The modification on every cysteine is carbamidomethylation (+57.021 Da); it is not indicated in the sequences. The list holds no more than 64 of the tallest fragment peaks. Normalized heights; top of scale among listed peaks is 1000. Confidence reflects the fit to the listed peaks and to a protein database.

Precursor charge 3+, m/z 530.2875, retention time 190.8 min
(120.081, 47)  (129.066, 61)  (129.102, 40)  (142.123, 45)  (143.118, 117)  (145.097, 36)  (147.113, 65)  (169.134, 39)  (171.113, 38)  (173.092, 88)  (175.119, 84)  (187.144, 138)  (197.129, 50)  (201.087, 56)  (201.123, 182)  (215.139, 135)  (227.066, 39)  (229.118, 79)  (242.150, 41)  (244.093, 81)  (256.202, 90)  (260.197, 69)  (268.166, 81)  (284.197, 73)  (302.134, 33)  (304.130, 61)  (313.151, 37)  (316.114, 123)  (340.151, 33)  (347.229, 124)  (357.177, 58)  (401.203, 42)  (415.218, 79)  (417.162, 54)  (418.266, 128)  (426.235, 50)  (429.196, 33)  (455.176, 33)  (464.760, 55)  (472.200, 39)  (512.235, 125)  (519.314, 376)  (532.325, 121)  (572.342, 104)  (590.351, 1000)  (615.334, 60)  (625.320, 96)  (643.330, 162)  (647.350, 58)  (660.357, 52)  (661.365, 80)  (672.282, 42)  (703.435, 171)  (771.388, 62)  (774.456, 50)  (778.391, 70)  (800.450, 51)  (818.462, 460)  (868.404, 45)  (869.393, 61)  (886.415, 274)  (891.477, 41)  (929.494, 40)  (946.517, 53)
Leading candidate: LTAEDLQDIATASLK
Est. probability: 0.99
Mods: none
Precursor mass error: +3.2 ppm
Share of listed intensity explained: 78%
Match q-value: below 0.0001
Residues whose order the peaks leave open: L1-T2, A3-E4, D5-L6
Annotated peaks: 129.102 y1-H2O+ | 145.097 internal-TA-CO | 147.113 y1+ | 173.092 internal-TA | 187.144 a2+ | 197.129 b2-H2O+ | 201.087 internal-AE | 201.123 y4-NH3++ | 215.139 b2+ | 229.118 internal-DL | 242.150 internal-LQ | 244.093 internal-QD | 260.197 y2+ | 268.166 b3-H2O+ | 302.134 internal-TAE | 316.114 internal-AED | 347.229 y3+ | 357.177 internal-DLQ | 401.203 internal-DIAT | 415.218 b4+ | 417.162 internal-TAED | 418.266 y4+ | 429.196 internal-AEDL | 464.760 y9-H2O++ | 512.235 b5-H2O+ | 519.314 y5+ | 572.342 y6-H2O+ | 590.351 y6+ | 615.334 a6+ | 625.320 b6-H2O+ | 643.330 b6+ | 703.435 y7+ | 771.388 b7+ | 800.450 y8-H2O+ | 818.462 y8+ | 868.404 b8-H2O+ | 869.393 b8-NH3+ | 886.415 b8+ | 929.494 y9-NH3+ | 946.517 y9+

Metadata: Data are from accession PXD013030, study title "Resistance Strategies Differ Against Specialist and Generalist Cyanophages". Sample conditions: organism: Synechococcus; treatment: cyanophage infection. The enzyme used for digestion was trypsin. Note that the data were acquired on Q Exactive with HCD fragmentation.